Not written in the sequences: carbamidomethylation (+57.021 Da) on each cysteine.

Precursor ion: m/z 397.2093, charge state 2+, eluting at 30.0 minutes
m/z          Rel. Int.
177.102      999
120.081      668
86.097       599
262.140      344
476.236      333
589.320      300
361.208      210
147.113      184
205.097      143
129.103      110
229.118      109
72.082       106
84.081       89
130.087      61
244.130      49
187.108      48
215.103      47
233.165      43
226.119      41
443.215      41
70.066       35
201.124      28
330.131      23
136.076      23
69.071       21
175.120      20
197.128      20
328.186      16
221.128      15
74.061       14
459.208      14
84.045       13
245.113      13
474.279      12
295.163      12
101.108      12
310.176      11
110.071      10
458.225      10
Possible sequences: {"GFIDVDK": 0.99}
Error: +2.9 ppm | Intensity explained: 94% | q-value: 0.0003 | Residues whose order the peaks leave open: G1-F2
What each peak is: 72.082 = imm(V), 84.081 = imm(K-NH3), 86.097 = imm(L/I), 101.108 = imm(K), 120.081 = imm(F), 129.103 = y1-H2O, 130.087 = y1-NH3, 147.113 = y1, 177.102 = a2, 187.108 = int(DV-CO), 201.124 = int(ID-CO), 205.097 = b2, 215.103 = int(DV), 229.118 = int(ID), 244.130 = y2-H2O, 245.113 = y2-NH3, 262.140 = y2, 295.163 = y5^2+, 328.186 = int(IDV), 330.131 = int(DVD), 361.208 = y3, 443.215 = int(IDVD), 458.225 = y4-H2O, 459.208 = y4-NH3, 476.236 = y4, 589.320 = y5

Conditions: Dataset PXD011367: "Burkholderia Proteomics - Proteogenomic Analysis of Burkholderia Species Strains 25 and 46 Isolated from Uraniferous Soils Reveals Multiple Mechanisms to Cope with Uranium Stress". The sample material stems from Burkholderia sp. H5.7(2011). Experimental condition: strain: SRS-46; genome: SAMN08567954; material: cells; treatment: untreated (no uranium); dose: 0 µM uranium; time: 1 day; medium: 4 M medium with 0.04% yeast extract. Protease: trypsin. Tandem mass spectra were obtained on Q Exactive.